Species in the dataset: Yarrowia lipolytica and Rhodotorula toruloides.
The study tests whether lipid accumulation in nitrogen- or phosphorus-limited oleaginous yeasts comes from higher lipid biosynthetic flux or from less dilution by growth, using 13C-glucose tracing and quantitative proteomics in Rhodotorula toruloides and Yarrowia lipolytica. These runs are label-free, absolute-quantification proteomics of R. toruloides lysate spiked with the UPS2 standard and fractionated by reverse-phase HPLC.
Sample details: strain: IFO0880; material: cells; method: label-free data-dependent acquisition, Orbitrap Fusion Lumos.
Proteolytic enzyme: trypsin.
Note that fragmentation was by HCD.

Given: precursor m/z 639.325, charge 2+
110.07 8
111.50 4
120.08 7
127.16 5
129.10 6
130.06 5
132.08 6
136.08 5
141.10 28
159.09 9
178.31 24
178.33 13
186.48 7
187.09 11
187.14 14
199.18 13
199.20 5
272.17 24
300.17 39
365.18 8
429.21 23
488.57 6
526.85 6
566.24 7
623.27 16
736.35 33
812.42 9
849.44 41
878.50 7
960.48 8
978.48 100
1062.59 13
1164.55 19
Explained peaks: 978.48 [y8+] | 849.44 [y7+] | 300.17 [b2+] | 736.35 [y6+] | 272.17 [a2+] | 429.21 [b3+] | 1164.55 [y9+] | 623.27 [y5+] | 159.09 [W immonium] | 365.18 [y3+] | 129.10 [y1-H2O+]
Sequences that fit:
* LWEIIEESMK (confidence 99%)
Modifications: none
Theoretical neutral mass: 1276.6373 Da
Explained intensity: 60%
Cleavages seen: 6 of 9
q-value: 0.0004
Precursor neutral mass: 1276.635 Da